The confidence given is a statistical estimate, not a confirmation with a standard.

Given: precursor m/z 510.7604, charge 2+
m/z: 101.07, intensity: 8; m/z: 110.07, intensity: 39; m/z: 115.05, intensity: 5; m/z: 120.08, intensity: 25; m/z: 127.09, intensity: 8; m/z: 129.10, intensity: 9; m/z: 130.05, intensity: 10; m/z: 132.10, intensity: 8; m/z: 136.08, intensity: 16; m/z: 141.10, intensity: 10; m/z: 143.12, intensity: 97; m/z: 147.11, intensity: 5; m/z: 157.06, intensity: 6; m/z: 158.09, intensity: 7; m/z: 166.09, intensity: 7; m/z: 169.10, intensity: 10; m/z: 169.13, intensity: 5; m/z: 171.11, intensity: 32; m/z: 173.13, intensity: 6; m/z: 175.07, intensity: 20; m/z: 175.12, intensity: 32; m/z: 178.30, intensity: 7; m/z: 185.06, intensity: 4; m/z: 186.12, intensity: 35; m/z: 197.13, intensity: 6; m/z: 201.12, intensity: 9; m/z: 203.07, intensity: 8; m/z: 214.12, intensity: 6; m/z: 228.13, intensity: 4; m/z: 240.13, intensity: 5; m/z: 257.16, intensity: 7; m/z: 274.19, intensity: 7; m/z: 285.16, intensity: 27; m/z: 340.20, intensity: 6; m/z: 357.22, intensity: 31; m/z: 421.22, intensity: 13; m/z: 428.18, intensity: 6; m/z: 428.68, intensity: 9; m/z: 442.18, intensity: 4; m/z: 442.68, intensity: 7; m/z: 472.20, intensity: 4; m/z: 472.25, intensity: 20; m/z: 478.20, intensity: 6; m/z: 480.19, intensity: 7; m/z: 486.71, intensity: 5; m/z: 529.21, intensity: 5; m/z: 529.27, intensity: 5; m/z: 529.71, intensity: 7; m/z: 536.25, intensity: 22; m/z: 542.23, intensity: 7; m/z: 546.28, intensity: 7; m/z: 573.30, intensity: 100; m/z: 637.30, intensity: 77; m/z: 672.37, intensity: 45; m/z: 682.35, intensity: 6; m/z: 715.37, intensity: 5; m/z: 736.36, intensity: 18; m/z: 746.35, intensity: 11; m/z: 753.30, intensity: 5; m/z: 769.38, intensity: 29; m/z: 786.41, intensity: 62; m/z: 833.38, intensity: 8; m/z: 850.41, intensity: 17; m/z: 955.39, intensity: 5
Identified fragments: 175.12 y1 +R, 274.19 y2 +V, 421.22 y3 +M(+15.99), 536.25 y4 +D, 637.30 y5 +T, 736.36 y6 +V, 850.41 y7 +N, 171.11 b2 +GL, 285.16 b3 +N, 158.09 y1-NH3, 357.22 y3-CH4SO, 472.25 y4-CH4SO, 573.30 y5-CH4SO, 672.37 y6-CH4SO, 786.41 y7-CH4SO, 833.38 y7-NH3, 143.12 a2, 257.16 a3
First choice: GLNVTDM(+15.99)VR
How sure: firm, 99%
Modified residues: oxidation on M7 | Calculated mass: 1019.5070 Da | Mass error: -0.7 ppm | Explained intensity: 59% | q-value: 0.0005 | Protein match: Myosin motor domain-containing protein (O3P69_018921, A0AAW0SHC1) | Residues: 54-62 | Order not shown by the fragments: G1-L2

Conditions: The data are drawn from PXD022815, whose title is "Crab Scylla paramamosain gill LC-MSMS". This sample is of Scylla paramamosain origin. Protease for the digest: trypsin. Spectra from Orbitrap Fusion Lumos, fragmentation method HCD.